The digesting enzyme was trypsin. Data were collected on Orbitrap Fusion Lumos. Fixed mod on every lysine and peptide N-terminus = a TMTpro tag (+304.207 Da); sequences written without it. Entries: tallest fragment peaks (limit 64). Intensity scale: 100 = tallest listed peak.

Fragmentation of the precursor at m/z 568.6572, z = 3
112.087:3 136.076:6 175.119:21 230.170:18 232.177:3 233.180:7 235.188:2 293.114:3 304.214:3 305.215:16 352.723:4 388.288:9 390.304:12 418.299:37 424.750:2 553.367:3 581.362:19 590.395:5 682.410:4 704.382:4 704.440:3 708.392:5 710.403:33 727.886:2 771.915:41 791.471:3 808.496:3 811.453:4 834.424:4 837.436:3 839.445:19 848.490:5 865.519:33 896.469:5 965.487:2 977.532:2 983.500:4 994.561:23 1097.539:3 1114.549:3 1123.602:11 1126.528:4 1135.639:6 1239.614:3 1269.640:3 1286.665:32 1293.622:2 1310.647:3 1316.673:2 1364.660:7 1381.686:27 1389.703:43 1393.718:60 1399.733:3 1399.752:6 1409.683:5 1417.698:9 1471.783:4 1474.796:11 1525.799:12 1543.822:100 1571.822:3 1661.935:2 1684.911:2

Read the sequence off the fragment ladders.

The precursor's neutral mass is 1702.950 Da, given m/z 568.6572 and charge 3+.

The y-ion series, read from the C-terminus, with a start of 19.018 (water plus a proton):
y1 175.119: +156.101 = R
y ion 808.496: +633.377 = residues left unassigned
y ion 865.519: +57.023 = G
y ion 994.561: +129.042 = E
y ion 1123.602: +129.041 = E
y ion 1286.665: +163.063 = Y
Step from the last y ion to MH+: 417.29 = L/I with the terminal +304.21

For the b series, read from the N-terminus and start from a proton (1.007):
b1 418.299: +417.292 = L/I with the terminal +304.21
b2 581.362: +163.063 = Y
b3 710.403: +129.041 = E
b4 839.445: +129.042 = E
b5 896.469: +57.024 = G
b6 983.500: +87.031 = S
b7 1097.539: +114.039 = N
Delta (MH+ - H2O - last b): 588.41 = a gap, perhaps K(+304.21) + R

Joining the ladders at b 1097.539 and y 175.119: 432.31 = K(+304.21)

The peptide in the match is LYEEGSNKR, at 1702.950 Da by calculation. Caveat: nothing in these steps tells L from I.

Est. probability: 99%
Peak assignments:
418.299  b1
710.403  b3
865.519  y5
1286.665  y8
994.561  y6
175.119  y1
581.362  b2
839.445  b4
305.215  intact tag
390.304  a1
1123.602  y7
136.076  imm. Y
896.469  b5
848.490  y5-NH3
590.395  y2-NH3
682.410  a3
983.500  b6
811.453  a4
352.723  y3-NH3++
553.367  a2
1097.539  b7
1269.640  y8-NH3
112.087  imm. R-NH3
704.440  y3-NH3
808.496  y4
304.214  y2++
791.471  y4-NH3
293.114  int(YE)
977.532  y6-NH3
965.487  b6-H2O
424.750  y5-NH3++